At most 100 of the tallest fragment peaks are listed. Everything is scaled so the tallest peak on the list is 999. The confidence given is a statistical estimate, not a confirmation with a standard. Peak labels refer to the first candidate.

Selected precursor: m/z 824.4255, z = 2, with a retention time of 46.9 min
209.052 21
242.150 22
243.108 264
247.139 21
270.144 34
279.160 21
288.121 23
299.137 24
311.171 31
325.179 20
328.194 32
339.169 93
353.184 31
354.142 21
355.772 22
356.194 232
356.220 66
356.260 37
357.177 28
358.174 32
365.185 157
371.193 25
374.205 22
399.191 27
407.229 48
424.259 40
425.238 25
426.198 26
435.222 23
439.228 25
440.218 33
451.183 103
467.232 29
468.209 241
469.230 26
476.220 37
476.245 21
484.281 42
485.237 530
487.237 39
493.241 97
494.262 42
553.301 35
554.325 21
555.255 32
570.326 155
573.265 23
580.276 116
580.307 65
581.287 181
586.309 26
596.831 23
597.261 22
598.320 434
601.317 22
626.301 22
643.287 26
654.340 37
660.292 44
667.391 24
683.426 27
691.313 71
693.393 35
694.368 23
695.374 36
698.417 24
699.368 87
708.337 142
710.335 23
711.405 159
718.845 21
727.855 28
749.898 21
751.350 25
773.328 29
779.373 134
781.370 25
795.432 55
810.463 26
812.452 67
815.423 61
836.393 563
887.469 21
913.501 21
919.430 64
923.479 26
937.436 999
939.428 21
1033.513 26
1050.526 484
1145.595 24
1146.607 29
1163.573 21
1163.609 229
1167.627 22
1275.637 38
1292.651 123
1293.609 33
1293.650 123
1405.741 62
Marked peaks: {"y3": 365.185, "y4": 493.241, "y5": 580.276, "y6": 708.337, "y7": 779.373, "y8": 836.393, "y9": 937.436, "y10": 1050.526, "y11": 1163.609, "y12": 1292.651, "y13": 1405.741, "b2": 243.108, "b3": 356.194, "b4": 485.237, "b5": 598.320, "b6": 711.405, "b7": 812.452, "y4-NH3": 476.220, "y6-NH3": 691.313, "y9-H2O": 919.430, "y11-H2O": 1145.595, "y12-NH3": 1275.637, "b3-NH3": 339.169, "b4-NH3": 468.209, "b5-H2O": 580.307, "b5-NH3": 581.287, "b6-H2O": 693.393, "b7-NH3": 795.432, "b9-NH3": 923.479, "a5": 570.326, "prec-H2O 2+": 815.423, "internal-QL": 242.150, "internal-QLE-H2O": 353.184, "internal-LEL": 356.220, "internal-TGAQ": 358.174, "internal-QLE": 371.193, "y11-H2O M+1": 1146.607, "y12 M+1": 1293.650}
Rank 1: NQLELITGAQSQSMK (near certain, 99%)
Mods: none; Formula: C68H118N20O25S; Calculated mass: 1646.8298 Da; Mass error: +4.0 ppm; Explained intensity: 77%; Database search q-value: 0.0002; Neutral mass: 1646.836 Da

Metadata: Organism: Adineta vaga. Sample conditions: material: whole animal soluble protein extract. Digestion protease: trypsin. Mass spectrometer: timsTOF Pro.